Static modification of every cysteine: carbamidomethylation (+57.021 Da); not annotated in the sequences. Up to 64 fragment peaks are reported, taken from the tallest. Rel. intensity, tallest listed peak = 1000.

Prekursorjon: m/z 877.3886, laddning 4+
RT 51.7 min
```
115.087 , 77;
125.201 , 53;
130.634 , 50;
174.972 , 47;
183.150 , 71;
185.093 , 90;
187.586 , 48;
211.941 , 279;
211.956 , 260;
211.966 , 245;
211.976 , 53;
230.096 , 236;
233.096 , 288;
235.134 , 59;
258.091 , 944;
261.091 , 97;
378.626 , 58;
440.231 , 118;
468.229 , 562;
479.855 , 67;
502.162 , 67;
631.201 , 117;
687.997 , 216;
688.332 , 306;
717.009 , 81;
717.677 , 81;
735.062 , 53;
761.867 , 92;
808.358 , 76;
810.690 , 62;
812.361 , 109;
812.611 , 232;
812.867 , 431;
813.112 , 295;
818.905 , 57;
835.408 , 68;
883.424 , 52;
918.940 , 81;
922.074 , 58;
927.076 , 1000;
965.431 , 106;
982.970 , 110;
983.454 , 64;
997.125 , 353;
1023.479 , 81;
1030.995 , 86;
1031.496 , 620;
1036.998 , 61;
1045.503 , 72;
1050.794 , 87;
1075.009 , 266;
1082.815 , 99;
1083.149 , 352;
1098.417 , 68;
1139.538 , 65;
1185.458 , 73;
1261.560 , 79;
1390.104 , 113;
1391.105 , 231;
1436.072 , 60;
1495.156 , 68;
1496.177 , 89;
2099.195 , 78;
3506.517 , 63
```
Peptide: EMPCPLPCDEESPEAELHN(deam)HGIQINSCSVR
Assignment confidence: tentative
Close rivals: EMPCPLPCDEESPEAELHNHGIQ(deam)INSCSVR, speculative
Positional isomers that this scan does not fully resolve.
From protein: Nuclear autoantigen Sp-100 (SP100, P23497) | Organism: Homo sapiens
Annotated peaks under the best match: 835.408 is y7, 761.867 is y13^2, 982.970 is y17^2, 1031.496 is y18^2, 687.997 is y18^3, 1075.009 is y19^2, 717.009 is y19^3, 1139.538 is y20^2, 1261.560 is y22^2, 1390.104 is y24^2, 927.076 is y24^3, 1495.156 is y26^2, 997.125 is y26^3, 1082.815 is y28^3, 812.361 is y28^4, 261.091 is b2, 233.096 is a2, 3506.517 is prec, 468.229 is PCPL internal, 502.162 is PCDE internal, 631.201 is PCDEE internal, 688.332 is y18^3 isotope, 812.611 is y28^4 isotope, 812.867 is y28^4 2nd isotope, 813.112 is y28^4 3rd isotope, 1083.149 is y28^3 isotope

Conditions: This sample is of Homo sapiens origin. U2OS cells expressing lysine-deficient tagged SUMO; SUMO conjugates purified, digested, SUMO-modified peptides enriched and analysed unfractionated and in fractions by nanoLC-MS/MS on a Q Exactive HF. Sample conditions: strain: U2OS; material: cells; method: Q Exactive HF; fraction: F2. Digestion was done with trypsin. Frag. method: HCD.